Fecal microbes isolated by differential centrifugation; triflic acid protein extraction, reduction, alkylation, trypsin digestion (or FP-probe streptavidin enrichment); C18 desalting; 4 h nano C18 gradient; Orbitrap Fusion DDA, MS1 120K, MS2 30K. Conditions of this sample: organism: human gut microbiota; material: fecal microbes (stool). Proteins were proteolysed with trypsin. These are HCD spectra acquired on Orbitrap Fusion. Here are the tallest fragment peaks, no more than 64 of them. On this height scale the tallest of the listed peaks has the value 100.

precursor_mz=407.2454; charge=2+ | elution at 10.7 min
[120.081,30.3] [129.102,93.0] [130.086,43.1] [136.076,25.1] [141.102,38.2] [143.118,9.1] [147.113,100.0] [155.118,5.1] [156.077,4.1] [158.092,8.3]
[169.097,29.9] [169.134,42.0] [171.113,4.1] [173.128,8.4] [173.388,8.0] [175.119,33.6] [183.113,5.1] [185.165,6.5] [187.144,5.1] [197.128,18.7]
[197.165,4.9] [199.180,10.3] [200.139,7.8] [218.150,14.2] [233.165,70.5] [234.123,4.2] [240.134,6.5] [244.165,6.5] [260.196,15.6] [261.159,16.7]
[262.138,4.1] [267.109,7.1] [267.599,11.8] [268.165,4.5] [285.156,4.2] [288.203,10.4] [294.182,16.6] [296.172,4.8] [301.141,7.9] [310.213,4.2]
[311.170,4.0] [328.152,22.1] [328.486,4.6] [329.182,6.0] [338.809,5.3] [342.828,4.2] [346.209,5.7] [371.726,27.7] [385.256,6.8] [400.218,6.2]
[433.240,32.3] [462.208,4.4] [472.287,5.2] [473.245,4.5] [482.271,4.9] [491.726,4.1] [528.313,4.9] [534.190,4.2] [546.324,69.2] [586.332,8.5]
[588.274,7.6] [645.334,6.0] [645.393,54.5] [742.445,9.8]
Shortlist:
1. APVLSQAK: 0.99
Monoisotopic mass: 812.4756 Da
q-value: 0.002
Termini: one end was not made by the enzyme
Fragment assignments:
| m/z | ion |
|---|---|
| 129.102 | y1-H2O |
| 130.086 | y1-NH3 |
| 141.102 | a2 |
| 147.113 | y1 |
| 169.097 | b2 |
| 169.134 | internal PV-CO |
| 197.128 | internal PV |
| 200.139 | y2-H2O |
| 218.150 | y2 |
| 268.165 | b3 |
| 310.213 | internal PVL |
| 329.182 | y3-NH3 |
| 346.209 | y3 |
| 371.726 | y7²⁺ |
| 400.218 | internal LSQA |
| 433.240 | y4 |
| 528.313 | y5-H2O |
| 546.324 | y5 |
| 645.393 | y6 |
| 742.445 | y7 |